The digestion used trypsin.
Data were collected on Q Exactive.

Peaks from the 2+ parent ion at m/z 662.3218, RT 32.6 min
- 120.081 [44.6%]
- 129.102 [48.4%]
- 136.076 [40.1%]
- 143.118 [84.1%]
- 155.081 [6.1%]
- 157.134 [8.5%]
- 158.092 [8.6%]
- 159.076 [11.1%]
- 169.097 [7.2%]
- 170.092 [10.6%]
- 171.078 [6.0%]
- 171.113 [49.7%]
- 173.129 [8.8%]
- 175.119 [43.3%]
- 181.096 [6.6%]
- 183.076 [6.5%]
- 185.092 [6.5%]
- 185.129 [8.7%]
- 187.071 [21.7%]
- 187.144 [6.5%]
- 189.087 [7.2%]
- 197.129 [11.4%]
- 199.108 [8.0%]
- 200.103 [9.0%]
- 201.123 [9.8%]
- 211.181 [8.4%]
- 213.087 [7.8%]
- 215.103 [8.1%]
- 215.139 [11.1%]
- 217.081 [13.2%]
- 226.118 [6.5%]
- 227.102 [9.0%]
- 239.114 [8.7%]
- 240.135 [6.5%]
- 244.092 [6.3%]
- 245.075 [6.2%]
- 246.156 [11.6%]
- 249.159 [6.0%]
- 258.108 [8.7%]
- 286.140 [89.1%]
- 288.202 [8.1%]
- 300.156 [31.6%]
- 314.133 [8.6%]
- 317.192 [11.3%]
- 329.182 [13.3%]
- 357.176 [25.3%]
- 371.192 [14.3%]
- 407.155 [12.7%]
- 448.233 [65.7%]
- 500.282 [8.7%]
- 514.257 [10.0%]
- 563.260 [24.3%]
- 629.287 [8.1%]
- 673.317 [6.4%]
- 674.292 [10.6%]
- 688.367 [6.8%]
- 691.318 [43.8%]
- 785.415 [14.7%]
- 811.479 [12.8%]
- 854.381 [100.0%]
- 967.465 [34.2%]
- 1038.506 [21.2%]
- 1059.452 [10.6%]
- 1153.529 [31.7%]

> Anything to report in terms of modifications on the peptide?
Nope.

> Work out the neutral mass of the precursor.
Using (m/z − 1.00728) × 2, the mass is 1322.629 Da.

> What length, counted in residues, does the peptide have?
Number of residues: 12.

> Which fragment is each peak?
136.076,Y immonium
143.118,a2
157.134,AL-CO internal
158.092,y1-NH3
159.076,DA-CO internal
171.113,b2
175.119,y1
185.129,AL internal
187.071,DA internal
215.103,VD internal
244.092,QD internal
246.156,y2
286.140,b3
300.156,DAL internal
317.192,y3
329.182,a4
357.176,b4
407.155,YQD internal
448.233,y4
563.260,y5
674.292,y6-NH3
691.318,y6
854.381,y7
967.465,y8
1038.506,y9
1153.529,y10

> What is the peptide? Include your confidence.
* AVDALYQDMAAR, high, 99%

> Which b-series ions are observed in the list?
b2, b3 and b4.